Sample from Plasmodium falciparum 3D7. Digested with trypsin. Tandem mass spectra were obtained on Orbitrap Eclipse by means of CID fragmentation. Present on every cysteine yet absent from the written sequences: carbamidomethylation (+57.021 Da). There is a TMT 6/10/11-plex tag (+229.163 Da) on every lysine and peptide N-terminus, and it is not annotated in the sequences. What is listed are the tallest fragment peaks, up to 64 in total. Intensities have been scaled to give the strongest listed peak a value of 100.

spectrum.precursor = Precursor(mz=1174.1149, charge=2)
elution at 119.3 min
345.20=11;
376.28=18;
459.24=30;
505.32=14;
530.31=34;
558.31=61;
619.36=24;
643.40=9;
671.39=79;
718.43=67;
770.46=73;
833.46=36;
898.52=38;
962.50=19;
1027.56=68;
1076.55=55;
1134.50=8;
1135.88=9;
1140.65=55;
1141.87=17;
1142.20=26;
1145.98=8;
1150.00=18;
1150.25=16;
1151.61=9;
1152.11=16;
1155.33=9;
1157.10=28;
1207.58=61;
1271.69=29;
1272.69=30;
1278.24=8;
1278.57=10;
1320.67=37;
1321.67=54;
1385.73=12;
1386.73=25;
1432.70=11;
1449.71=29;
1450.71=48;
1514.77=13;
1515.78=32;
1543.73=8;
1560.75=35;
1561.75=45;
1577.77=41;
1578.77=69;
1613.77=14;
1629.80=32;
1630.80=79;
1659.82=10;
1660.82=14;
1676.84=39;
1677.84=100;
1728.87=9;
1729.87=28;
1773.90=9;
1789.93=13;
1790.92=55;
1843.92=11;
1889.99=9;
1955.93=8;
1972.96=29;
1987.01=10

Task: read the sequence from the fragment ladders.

Neutral mass 2346.215 Da (precursor m/z 1174.1149, 2+).

y series read C-terminus first; origin at water plus a proton (19.018):
y1 376.28: +357.26 = K(+229.16)
y2 505.32: +129.04 = E
y3 619.36: +114.04 = N
y4 718.43: +99.07 = V
y5 833.46: +115.03 = D
y6 962.50: +129.04 = E
y7 1076.55: +114.05 = N
y8 1207.58: +131.03 = M
y9 1320.67: +113.09 = L/I
y10 1449.71: +129.04 = E
y11 1577.77: +128.06 = Q
y12 1676.84: +99.07 = V
y13 1789.93: +113.09 = L/I
Spacing between the final y ion and MH+: 557.29 = a gap, not read here

The b-ion series, read from the N-terminus, with a start of 1.007 (one proton):
b1 345.20: +344.19 = D with the terminal +229.16
b2 459.24: +114.04 = N
b3 558.31: +99.07 = V
b4 671.39: +113.08 = L/I
b5 770.46: +99.07 = V
b6 898.52: +128.06 = Q
b7 1027.56: +129.04 = E
b8 1140.65: +113.09 = L/I
b9 1271.69: +131.04 = M
b10 1385.73: +114.04 = N
b11 1514.77: +129.04 = E
b12 1629.80: +115.03 = D
b13 1728.87: +99.07 = V
Mass difference, last b ion to MH+ minus H2O: 600.34 = a gap, not read here

Assigned peptide DNVIVQEIMNEDVNEK, theoretical mass 2346.214 Da. Caveat: nothing in these steps tells L from I.

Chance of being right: 0.99
Marked peaks: 345.20: b1; 376.28: y1; 459.24: b2; 505.32: y2; 530.31: a3; 558.31: b3; 619.36: y3; 643.40: a4; 671.39: b4; 718.43: y4; 770.46: b5; 833.46: y5; 898.52: b6; 962.50: y6; 1027.56: b7; 1076.55: y7; 1140.65: b8; 1207.58: y8; 1271.69: b9; 1272.69: b9 13C; 1320.67: y9; 1321.67: y9 13C; 1385.73: b10; 1449.71: y10; 1450.71: y10 13C; 1514.77: b11; 1560.75: y11-NH3; 1561.75: y11-NH3 13C; 1577.77: y11; 1578.77: y11 13C; 1629.80: b12; 1659.82: y12-NH3; 1660.82: y12-NH3 13C; 1676.84: y12; 1728.87: b13; 1789.93: y13